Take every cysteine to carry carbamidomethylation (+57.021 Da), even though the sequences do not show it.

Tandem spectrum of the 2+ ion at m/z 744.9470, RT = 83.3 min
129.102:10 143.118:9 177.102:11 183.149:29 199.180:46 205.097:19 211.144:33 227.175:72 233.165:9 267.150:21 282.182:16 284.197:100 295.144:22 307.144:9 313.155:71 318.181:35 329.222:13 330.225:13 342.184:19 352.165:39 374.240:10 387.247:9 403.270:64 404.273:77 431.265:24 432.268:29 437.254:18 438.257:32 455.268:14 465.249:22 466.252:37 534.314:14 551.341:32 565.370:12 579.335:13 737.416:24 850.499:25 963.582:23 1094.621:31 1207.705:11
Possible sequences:
1. IAPLMLISYLNIK (90%)
Modified residues: none | Formula: C71H121N15O17S | Precursor error: +0.6 ppm | Backbone bonds with an ion: 6 of 12 | Measured neutral mass: 1487.879 Da | Stretches of unproven order: I1-P3, S8-L10, N11-K13
Marked peaks: {"y1-H2O": 129.102, "b3": 282.182, "y3": 374.240, "y6": 737.416, "y7": 850.499, "y8": 963.582, "y9": 1094.621, "y10": 1207.705}

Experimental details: Sample source (organism): Drosophila melanogaster. Sample details: material: ovary; genotype: transgenic Zucchini-TurboID; treatment: bait: Zucchini-TurboID; extract: streptavidin-enriched biotinylated peptides. Digestion of the proteins employed trypsin. Which instrument and fragmentation? Orbitrap Eclipse and HCD.